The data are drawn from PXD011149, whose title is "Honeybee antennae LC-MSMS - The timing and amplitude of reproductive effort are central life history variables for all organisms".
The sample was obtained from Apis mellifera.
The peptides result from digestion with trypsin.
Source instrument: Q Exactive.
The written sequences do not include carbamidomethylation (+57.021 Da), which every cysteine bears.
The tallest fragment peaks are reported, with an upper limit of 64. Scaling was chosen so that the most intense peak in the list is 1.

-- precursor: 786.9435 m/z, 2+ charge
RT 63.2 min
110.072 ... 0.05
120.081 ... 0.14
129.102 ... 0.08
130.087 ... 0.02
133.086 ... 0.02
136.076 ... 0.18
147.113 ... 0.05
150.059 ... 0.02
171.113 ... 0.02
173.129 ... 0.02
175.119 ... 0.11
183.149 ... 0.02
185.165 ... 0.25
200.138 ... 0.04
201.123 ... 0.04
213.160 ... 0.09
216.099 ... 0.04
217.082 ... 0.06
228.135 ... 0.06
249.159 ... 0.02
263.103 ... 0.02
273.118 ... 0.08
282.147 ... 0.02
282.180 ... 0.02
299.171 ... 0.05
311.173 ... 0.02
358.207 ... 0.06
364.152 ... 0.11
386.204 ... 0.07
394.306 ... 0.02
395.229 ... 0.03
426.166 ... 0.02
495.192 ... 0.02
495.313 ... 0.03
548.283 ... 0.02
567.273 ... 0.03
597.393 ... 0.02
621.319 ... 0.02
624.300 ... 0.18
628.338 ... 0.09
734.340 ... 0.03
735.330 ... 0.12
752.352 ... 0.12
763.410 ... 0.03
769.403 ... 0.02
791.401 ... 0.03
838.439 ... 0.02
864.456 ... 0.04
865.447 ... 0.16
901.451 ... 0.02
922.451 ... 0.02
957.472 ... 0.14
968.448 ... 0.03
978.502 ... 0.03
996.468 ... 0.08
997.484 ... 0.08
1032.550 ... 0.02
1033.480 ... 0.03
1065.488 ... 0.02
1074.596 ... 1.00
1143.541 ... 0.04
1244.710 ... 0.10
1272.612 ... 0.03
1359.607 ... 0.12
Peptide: ISQGLPLTMATTALR
How sure: very high
Elemental formula: C68H121N19O21S | Explained intensity: 35% | Bond coverage: 7 of 14 | Order not shown by the fragments: I1-S2, P6-L7, M9-L14
Peak annotations: 1074.596 [y10]; 175.119 [y1]; 1244.710 [y12]; 273.118 [internal SQG]; 386.204 [b4]; 358.207 [a4]; 299.171 [internal QGL]; 201.123 [b2]; 864.456 [y8]; 763.410 [y7]; 173.129 [a2]; 311.173 [b3-H2O]